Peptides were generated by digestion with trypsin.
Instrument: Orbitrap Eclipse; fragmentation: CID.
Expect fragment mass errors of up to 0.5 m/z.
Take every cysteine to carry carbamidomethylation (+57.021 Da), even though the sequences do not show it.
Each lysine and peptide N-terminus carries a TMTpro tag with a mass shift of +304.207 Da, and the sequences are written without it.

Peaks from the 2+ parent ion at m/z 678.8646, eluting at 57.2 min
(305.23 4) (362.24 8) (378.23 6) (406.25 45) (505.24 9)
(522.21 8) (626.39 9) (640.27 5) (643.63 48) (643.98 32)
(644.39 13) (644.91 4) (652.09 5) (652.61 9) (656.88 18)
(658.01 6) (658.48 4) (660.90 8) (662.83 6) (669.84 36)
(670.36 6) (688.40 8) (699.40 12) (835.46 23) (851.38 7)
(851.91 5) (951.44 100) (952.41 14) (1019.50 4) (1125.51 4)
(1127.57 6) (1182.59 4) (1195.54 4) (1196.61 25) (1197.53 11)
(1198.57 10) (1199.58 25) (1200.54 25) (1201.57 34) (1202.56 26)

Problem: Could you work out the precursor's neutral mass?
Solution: 1355.715 Da, the result of (m/z minus 1.00728) times 2.

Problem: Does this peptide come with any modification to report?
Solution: No modifications to list.

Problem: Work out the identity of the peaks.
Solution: [(522.21, "y4"), (951.44, "y9"), (406.25, "b1 +T"), (688.40, "b5"), (835.46, "b6 +F"), (1019.50, "b8 +PS"), (1182.59, "b9 +Y"), (505.24, "y4-17"), (378.23, "a1"), (669.84, "precursor-18(2+)"), (952.41, "y9 13C")]

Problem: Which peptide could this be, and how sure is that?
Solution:
- TPGGAFPSYR [99%]

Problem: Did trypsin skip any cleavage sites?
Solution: None were missed.